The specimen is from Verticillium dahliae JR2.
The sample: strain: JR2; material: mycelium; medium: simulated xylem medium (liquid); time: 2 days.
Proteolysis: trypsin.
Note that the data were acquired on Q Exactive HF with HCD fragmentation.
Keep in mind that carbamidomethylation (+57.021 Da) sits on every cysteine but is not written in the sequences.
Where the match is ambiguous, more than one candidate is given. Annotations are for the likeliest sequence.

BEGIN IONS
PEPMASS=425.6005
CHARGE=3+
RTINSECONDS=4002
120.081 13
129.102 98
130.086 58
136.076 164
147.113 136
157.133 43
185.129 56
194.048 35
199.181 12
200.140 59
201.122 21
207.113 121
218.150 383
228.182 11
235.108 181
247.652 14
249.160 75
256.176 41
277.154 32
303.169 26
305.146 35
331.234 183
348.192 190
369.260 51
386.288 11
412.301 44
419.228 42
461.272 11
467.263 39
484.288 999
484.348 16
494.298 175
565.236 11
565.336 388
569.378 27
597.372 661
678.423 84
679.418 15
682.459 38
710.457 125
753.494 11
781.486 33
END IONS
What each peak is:
y1 +K: 147.113
y2 +A: 218.150
y3 +I: 331.234
y4 +Y: 494.298
y4++: 247.652
y5 +A: 565.336
y6 +L: 678.423
b2 +RV: 256.176
b3 +L: 369.260
b4 +D: 484.288
b5 +L: 597.372
b6 +L: 710.457
b7 +A: 781.486
y1-H2O: 129.102
y1-NH3: 130.086
y2-H2O: 200.140
y2-NH3: 201.122
b2-NH3++: 120.081
b4-NH3: 467.263
a2: 228.182
a5: 569.378
a6: 682.459
a7: 753.494
internal LA-CO: 157.133
internal LA: 185.129
internal AY-CO: 207.113
internal AY: 235.108
internal YI-CO: 249.160
internal YI: 277.154
internal LAY: 348.192
internal AYIA: 419.228
Imm-Y: 136.076
Likeliest peptide: RVLDLLAYIAK (99%)
PTMs: none; Calculated monoisotopic mass: 1273.7758 Da; Precursor mass error: +3.0 ppm; Intensity explained: 95%; Bonds covered: 9 of 10; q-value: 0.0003; Neutral mass: 1273.780 Da; Order not fixed by the main ion series: R1-V2